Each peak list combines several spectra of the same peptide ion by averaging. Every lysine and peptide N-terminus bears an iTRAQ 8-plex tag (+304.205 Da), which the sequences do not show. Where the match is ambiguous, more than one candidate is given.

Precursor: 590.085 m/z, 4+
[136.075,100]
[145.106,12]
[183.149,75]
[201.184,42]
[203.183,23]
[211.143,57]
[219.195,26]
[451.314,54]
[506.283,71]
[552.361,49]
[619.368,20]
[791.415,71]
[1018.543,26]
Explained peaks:
451.314: y1 +K
552.361: y2 +T
506.283: b3 +SGG
619.368: b4 +L
791.415: b6 +GD
1018.543: b8 +LN
183.149: internal PL-CO
211.143: internal PL
136.075: immonium Y
ID: SGGLGDLNYPLVSDITK (about even); alternatively SGGLGDLNYPLISDVTK (about even)
The fragments do not clearly separate these candidates.

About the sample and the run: The specimen is from Arabidopsis thaliana. Precursors were fragmented using HCD.